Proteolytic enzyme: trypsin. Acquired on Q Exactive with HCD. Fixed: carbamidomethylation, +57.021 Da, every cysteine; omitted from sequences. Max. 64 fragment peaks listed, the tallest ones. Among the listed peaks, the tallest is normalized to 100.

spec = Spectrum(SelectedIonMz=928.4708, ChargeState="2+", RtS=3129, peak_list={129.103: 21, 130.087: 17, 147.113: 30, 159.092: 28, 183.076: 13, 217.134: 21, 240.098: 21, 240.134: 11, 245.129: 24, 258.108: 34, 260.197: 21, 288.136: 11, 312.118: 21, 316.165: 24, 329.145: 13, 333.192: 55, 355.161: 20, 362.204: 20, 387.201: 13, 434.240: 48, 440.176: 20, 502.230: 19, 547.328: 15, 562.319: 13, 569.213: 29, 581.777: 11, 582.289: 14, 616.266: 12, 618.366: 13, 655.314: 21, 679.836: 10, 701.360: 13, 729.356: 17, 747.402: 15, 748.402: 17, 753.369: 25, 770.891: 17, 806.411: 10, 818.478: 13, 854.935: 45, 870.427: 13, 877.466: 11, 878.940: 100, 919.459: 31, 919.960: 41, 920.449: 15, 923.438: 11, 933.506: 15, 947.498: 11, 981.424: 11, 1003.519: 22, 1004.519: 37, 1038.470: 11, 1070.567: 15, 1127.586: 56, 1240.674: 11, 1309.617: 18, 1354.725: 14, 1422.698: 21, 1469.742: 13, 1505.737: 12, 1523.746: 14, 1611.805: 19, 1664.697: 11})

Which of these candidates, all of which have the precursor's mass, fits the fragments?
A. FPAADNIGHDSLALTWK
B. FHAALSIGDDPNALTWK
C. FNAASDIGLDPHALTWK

A
Matched b and y ions stand at 27 for A, 10 for B and 10 for C.

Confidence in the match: 0.99
Ions assigned:
147.113  y1
333.192  y2
434.240  y3
547.328  y4
618.366  y5
818.478  y7
933.506  y8
1070.567  y9
1127.586  y10
1240.674  y11
1354.725  y12
1469.742  y13
770.891  y14 2+
1611.805  y15
806.411  y15 2+
854.935  y16 2+
245.129  b2
316.165  b3
387.201  b4
502.230  b5
729.356  b7
923.438  b9
1038.470  b10
1309.617  b13
655.314  b13 2+
1422.698  b14
1523.746  b15
129.103  y1-H2O
130.087  y1-NH3
1505.737  b15-H2O
753.369  b15-H2O 2+
217.134  a2
701.360  a7
919.459  parent-H2O 2+
919.960  parent-NH3 2+
240.134  PAA internal
258.108  AAD internal
288.136  TW internal
355.161  PAAD internal
582.289  PAADNI internal
159.092  imm(W)